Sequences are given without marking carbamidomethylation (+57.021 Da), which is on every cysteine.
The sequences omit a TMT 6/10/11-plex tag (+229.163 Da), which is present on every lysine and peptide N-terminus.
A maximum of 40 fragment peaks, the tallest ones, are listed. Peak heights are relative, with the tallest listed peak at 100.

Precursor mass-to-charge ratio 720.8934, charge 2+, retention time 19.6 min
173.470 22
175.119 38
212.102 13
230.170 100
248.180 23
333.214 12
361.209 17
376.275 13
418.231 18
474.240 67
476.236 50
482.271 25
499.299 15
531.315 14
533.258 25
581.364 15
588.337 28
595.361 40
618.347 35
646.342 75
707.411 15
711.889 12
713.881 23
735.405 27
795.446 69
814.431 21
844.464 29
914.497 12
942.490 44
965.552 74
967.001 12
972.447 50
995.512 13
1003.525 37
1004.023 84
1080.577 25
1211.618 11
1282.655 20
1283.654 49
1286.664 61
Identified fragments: 175.119 [y1 +R], 499.299 [y4 +PNL], 795.446 [y7 +PAQ], 965.552 [y9 +GL], 1080.577 [y10 +D], 361.209 [b1 +M], 476.236 [b2 +D], 533.258 [b3 +G], 646.342 [b4 +L], 814.431 [b6 +PA], 942.490 [b7 +Q], 482.271 [y4-NH3], 333.214 [a1], 618.347 [a4], 914.497 [a7], 711.889 [precursor-H2O²⁺], 230.170 [tag ion]
Leading candidate: MDGLPAQPNLR
Estimated confidence: 99%
Alternatives: none
Modifications: only the fixed ones; Calculated monoisotopic mass: 1439.7758 Da; Explained intensity: 49%; Bonds covered: 7 of 10; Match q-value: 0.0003; Protein: E3 ubiquitin-protein ligase RSP5 (RSP5, G0S9J5); Residues: 7-17; Species: Chaetomium thermophilum; Observed mass: 1439.772 Da
Looks chimeric with: GMIGFPKPNTADGGQGR, charge 3, m/z 721.06; its peaks: 418.231 [b2], 474.240 [y5], 531.315 [b3], 588.337 [b4], 735.405 [b5], 972.447 [y10]

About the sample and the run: Species: Thermochaetoides thermophila. Digestion: trypsin. Fragment spectra were generated by HCD and measured on Q Exactive Plus.